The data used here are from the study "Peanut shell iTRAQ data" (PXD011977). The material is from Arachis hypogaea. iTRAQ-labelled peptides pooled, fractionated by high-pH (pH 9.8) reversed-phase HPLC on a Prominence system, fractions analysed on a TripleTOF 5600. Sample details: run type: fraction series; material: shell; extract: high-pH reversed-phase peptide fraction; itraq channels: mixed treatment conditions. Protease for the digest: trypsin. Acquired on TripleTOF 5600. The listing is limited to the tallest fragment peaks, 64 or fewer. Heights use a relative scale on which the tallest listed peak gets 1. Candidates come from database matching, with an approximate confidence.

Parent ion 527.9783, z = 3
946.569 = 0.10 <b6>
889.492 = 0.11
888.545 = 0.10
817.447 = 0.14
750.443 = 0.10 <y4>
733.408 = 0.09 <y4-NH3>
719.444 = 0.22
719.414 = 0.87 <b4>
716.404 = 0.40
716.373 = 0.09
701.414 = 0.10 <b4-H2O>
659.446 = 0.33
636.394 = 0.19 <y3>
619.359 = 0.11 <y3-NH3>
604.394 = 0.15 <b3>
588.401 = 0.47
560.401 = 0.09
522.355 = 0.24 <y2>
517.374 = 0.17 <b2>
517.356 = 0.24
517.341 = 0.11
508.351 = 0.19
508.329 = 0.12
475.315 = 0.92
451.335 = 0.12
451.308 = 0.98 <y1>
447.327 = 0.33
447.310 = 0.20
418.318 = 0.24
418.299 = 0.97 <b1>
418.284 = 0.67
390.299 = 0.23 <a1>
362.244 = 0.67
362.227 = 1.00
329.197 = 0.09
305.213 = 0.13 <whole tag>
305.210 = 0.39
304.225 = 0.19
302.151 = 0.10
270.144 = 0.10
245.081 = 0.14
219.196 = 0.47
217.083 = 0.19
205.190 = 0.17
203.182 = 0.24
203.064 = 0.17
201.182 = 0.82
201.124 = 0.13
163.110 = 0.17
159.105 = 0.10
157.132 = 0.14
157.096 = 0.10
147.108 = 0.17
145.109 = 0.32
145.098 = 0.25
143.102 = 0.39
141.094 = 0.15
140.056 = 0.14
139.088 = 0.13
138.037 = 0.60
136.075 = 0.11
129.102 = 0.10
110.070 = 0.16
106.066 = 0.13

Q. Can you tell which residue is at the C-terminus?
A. K = lysine.

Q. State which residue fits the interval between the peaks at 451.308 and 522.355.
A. It works out to 71.047, which fits alanine (A) (residue mass 71.037).

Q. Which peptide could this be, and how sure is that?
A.
* (+304.21)-LVSDLNNAK(+304.21), almost certain, 99%

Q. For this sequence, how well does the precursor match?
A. Calculated m/z 527.9855 implies an error of -13.7 ppm.

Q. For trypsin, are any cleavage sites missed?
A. No site was missed.

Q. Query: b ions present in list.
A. b1, b2, b3, b4 and b6.

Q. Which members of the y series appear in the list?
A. y1, y2, y3 and y4.